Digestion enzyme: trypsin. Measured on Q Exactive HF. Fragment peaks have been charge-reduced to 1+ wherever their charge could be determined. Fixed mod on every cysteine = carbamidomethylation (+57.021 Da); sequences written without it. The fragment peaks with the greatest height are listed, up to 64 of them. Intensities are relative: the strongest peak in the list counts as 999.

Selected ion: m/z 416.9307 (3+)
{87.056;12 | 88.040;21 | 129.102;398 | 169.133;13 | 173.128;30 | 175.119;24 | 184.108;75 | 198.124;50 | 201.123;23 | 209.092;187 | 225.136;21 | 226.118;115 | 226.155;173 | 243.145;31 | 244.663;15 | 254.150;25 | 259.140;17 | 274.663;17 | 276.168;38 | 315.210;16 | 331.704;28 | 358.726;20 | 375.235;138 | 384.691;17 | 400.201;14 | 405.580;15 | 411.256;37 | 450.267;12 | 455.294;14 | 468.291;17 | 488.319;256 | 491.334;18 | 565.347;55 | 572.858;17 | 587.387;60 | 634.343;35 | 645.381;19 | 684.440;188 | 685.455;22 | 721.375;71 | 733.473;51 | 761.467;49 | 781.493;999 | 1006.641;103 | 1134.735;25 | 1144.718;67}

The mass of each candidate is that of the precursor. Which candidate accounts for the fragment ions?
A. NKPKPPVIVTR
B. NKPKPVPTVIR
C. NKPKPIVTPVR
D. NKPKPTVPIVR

Option A. Matched b and y ions stand at 16 for A, 12 for B, 9 for C and 9 for D.

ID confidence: 99%
Annotation: a1+ = 87.056; VT-CO internal = 173.128; y1+ = 175.119; VT internal = 201.123; b2-H2O+ = 225.136; b2-NH3+ = 226.118; KP internal = 226.155; b2+ = 243.145; y4++ = 244.663; y2-NH3+ = 259.140; b5-NH3++ = 274.663; y2+ = 276.168; b6++ = 331.704; y3+ = 375.235; precursor-NH3+++ = 411.256; y8++ = 455.294; b4+ = 468.291; y4+ = 488.319; b5+ = 565.347; y5+ = 587.387; y6+ = 684.440; a7+ = 733.473; b7+ = 761.467; y7+ = 781.493; y9+ = 1006.641; y10+ = 1134.735